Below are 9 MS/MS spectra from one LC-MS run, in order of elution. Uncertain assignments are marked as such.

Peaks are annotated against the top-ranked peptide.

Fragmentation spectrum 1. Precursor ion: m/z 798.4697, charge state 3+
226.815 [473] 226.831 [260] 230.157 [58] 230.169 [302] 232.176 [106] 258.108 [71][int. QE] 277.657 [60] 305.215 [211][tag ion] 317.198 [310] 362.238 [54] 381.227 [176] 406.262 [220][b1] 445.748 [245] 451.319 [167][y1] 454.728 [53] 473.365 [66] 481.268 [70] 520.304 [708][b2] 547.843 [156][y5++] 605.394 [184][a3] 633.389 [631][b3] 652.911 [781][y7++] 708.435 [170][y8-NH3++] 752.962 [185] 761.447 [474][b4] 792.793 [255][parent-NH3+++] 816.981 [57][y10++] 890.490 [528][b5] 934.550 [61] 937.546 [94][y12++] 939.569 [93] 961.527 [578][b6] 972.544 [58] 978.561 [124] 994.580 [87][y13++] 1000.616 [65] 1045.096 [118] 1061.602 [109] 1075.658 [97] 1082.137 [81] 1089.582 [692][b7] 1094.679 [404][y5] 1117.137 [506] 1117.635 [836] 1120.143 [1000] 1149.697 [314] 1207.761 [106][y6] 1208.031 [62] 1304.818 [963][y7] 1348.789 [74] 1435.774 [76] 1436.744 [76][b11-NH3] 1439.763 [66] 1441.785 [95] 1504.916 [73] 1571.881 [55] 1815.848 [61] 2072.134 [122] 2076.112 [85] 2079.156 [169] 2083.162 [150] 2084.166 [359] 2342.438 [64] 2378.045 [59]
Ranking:
- (tmtpro)-TNLQEAQPLGN(-nh3)GK(tmtpro)K(tmtpro)	70%

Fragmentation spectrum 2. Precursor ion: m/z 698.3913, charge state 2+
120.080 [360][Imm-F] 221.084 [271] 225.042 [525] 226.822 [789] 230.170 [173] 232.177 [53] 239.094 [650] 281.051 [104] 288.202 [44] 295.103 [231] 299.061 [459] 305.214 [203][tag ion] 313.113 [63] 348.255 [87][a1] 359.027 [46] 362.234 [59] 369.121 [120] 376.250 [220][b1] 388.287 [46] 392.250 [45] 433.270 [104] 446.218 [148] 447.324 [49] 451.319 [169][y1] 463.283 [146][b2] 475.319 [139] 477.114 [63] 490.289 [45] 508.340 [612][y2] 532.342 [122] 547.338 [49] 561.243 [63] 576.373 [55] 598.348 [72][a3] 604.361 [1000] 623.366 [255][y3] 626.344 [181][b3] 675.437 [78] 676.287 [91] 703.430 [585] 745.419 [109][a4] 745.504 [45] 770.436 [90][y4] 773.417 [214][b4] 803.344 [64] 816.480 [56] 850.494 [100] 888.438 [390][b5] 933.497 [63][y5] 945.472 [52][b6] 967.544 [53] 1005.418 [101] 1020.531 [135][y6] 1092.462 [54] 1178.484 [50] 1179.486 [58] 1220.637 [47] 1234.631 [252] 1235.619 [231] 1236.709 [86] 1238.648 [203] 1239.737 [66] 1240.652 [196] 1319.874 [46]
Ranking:
- (tmtpro)-ASYFN(deam)GK(tmtpro)	99%
PTMs: a TMTpro tag on the N-terminus, deamidation on N5 and a TMTpro tag on K7 | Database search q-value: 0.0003

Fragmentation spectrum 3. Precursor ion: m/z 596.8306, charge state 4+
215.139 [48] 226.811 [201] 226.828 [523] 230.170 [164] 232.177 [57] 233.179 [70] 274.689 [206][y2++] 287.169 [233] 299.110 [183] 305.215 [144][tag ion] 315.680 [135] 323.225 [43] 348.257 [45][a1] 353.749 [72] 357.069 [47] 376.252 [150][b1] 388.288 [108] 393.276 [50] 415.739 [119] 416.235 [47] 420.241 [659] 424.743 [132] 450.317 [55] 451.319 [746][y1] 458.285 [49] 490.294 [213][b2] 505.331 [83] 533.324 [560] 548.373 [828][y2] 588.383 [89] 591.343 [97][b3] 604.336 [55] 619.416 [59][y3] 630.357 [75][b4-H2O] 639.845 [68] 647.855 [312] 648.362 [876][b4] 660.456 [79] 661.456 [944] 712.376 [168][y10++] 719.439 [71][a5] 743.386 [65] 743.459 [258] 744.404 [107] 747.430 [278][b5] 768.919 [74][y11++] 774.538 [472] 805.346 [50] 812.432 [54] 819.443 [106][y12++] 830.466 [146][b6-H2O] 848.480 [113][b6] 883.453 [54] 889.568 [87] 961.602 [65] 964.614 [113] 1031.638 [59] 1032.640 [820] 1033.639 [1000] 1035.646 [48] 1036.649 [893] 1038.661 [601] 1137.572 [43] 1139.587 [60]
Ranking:
- (tmtpro)-ANTGVTLEPINSQNAPK(tmtpro) with a sodium ion in place of a proton (+21.982 Da); the site is not settled	90%

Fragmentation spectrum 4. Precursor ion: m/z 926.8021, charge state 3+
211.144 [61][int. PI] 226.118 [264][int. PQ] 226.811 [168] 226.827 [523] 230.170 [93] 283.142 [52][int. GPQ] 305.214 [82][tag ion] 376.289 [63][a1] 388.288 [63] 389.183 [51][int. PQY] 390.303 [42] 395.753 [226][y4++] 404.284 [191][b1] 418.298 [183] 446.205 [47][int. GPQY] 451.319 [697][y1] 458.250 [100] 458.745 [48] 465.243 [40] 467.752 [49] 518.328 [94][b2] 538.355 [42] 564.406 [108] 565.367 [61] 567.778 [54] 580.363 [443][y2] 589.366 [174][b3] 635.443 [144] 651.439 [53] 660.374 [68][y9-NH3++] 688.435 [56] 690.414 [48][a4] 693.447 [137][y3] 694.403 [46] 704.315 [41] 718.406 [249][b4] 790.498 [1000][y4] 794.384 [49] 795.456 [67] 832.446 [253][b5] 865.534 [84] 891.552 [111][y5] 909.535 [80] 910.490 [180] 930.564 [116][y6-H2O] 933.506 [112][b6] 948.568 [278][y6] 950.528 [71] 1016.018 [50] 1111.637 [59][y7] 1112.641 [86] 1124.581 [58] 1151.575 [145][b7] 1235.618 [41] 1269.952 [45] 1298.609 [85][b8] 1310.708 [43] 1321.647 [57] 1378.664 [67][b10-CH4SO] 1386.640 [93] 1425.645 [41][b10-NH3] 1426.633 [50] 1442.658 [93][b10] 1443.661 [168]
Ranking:
- (tmtpro)-VNAENTW(diox)M(ox)SGPQYGTPIEK(tmtpro)	90%
PTMs: a TMTpro tag on the N-terminus, dioxidation on W7, oxidation on M8 and a TMTpro tag on K19 | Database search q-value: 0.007

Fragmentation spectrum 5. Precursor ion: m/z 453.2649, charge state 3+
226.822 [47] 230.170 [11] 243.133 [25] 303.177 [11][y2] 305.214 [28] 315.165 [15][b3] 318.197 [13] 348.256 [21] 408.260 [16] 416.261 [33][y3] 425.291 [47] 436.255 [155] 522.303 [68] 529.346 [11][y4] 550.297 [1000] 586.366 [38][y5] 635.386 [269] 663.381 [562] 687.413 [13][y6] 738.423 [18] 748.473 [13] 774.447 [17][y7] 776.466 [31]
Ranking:
- NSLVAVSTGLLQR	90%
PTMs: none | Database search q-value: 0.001

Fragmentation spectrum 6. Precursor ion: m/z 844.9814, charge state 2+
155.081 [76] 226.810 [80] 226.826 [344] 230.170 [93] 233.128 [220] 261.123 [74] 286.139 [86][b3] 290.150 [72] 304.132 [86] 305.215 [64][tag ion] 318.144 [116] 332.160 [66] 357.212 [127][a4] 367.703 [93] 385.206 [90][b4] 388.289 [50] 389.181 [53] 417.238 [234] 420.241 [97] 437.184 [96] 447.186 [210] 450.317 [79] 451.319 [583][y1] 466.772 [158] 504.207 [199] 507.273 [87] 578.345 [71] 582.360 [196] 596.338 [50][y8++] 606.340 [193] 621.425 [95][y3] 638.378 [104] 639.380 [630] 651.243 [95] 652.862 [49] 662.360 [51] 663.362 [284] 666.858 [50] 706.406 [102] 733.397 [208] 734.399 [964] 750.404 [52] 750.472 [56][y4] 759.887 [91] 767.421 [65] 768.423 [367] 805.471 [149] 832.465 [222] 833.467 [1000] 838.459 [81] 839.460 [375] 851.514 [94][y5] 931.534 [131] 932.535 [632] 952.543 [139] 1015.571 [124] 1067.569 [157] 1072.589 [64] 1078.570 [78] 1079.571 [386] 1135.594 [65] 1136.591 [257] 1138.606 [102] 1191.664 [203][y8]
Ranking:
- LDGVIPGWTEGLK(tmtpro)	85%
PTMs: a TMTpro tag on K13 | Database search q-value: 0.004

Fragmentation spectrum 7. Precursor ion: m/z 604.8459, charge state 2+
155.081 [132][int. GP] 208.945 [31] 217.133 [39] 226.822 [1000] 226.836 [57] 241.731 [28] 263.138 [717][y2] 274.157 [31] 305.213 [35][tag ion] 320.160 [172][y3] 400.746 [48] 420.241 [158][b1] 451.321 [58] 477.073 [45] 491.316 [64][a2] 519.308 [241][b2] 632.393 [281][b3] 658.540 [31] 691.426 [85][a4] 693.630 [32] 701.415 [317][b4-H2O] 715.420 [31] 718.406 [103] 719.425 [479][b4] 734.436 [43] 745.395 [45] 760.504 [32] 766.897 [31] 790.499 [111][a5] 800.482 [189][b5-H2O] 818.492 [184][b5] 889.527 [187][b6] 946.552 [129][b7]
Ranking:
- (tmtpro)-DVLSVAGPF	99%
PTMs: a TMTpro tag on the N-terminus | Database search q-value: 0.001

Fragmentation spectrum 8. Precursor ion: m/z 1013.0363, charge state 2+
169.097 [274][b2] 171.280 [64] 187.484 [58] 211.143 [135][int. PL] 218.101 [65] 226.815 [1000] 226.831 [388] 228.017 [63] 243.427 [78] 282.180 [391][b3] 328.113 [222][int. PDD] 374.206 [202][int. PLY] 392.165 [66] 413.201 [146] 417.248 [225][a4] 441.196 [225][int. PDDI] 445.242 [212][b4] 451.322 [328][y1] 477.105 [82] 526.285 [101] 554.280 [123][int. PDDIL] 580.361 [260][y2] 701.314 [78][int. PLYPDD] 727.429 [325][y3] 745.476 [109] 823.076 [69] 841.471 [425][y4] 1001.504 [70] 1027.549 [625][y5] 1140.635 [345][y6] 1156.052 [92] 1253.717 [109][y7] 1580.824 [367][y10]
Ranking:
- APLYPDDILWNFEK(tmtpro)	99%
PTMs: a TMTpro tag on K14 | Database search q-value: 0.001

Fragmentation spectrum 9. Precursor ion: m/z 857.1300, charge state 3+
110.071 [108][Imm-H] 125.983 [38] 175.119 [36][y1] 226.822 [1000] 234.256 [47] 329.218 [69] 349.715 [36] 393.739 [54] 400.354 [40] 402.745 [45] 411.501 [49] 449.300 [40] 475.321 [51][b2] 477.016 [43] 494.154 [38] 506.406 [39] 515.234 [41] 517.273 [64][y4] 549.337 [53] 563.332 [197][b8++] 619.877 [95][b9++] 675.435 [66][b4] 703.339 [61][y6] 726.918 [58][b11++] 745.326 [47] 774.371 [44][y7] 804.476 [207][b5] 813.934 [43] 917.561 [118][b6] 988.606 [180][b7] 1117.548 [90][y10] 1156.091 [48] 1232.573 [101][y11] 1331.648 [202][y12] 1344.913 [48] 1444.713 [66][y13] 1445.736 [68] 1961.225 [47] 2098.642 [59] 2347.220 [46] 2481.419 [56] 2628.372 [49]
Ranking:
- (tmtpro)-VAVTELAHIVDETLAAN(deam)NLDR	95%
PTMs: a TMTpro tag on the N-terminus and deamidation on N17 | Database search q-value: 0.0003

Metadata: The protein sample was treated with trypsin for digestion. The instrument in this experiment was Orbitrap Fusion Lumos.